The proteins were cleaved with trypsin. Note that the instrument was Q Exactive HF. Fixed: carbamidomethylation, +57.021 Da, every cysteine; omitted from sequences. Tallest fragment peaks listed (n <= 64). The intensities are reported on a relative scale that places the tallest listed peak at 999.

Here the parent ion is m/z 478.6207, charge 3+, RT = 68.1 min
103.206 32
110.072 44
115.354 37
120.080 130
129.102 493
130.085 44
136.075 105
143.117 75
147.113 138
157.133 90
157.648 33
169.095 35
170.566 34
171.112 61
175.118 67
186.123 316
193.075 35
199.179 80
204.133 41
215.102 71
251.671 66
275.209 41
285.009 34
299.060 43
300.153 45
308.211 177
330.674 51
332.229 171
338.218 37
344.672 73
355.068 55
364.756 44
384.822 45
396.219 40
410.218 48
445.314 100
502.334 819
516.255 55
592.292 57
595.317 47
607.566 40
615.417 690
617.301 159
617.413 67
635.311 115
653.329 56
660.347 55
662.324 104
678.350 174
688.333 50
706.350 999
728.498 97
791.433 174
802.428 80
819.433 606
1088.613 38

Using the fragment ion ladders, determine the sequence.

The 3+ precursor at m/z 478.6207 corresponds to a neutral mass of 1432.840 Da.

Start at 19.018 (water plus a proton) and follow the y series from the C-terminus:
y1 147.113: +128.095 = K
y2 275.209: +128.096 = K
y3 332.229: +57.020 = G
y4 445.314: +113.085 = L/I
y5 502.334: +57.020 = G
y6 615.417: +113.083 = L/I
y7 728.498: +113.081 = L/I
MH+ exceeds the last y ion by 705.35, corresponding to a stretch of undetermined residues

With a proton (1.007) as the starting point, the b ladder from the N-terminus reads:
b? 635.311: +634.304 = a stretch of undetermined residues
b? 706.350: +71.039 = A
b? 819.433: +113.083 = L/I

What the steps support is (634.304 Da)ALLGLGKK; they leave the rest open. L = Leu or Ile.

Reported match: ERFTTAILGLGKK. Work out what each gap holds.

634.304 Da is ERFTT, whose residues add up to 634.307.
Whole peptide: calculated 1432.840 Da, measured 1432.840.

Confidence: almost certain
What each peak is: {"147.11": "y1", "275.21": "y2", "332.23": "y3", "445.31": "y4", "502.33": "y5", "251.67": "y5²⁺", "615.42": "y6", "308.21": "y6²⁺", "728.50": "y7", "364.76": "y7²⁺", "635.31": "b5", "706.35": "b6", "819.43": "b7", "410.22": "b7²⁺", "129.10": "y1-H2O", "130.09": "y1-NH3", "516.26": "b4-H2O", "617.30": "b5-H2O", "688.33": "b6-H2O", "344.67": "b6-H2O²⁺", "143.12": "internal LG-CO", "171.11": "internal LG", "186.12": "internal GK", "120.08": "immonium F"}